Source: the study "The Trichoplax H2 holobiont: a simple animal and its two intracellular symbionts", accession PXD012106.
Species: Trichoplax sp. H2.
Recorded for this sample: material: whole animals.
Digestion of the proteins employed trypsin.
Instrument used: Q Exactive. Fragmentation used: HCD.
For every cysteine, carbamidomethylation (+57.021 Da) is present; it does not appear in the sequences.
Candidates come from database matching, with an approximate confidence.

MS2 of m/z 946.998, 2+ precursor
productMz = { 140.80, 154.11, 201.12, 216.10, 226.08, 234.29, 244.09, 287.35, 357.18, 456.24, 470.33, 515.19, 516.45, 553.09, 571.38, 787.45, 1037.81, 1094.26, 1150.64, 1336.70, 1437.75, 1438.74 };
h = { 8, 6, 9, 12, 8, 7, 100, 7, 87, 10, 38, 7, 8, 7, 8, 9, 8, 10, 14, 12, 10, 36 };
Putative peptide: NELVTGEYSISETPLLK (almost certain)
PTMs: none; Elemental formula: C84H137N19O30; Theoretical neutral mass: 1891.9779 Da; Explained intensity: 75%; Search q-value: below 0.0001; From protein: GOLD domain-containing protein (TRIADDRAFT_6732, B3S6D8); Residues: 32-48; Observed mass: 1891.981 Da; Order not shown by the fragments: N1-E2, G6-E7, Y8-I10, S11-E12, P14-K17
Explained peaks:
244.09  b(2)
357.18  b(3)
470.33  y(4)
1150.64  y(10)
1336.70  y(12)
216.10  a(2)
456.24  b(4)
1437.75  y(13)
201.12  VT internal
787.45  y(7)
571.38  y(5)
226.08  b(2)-H2O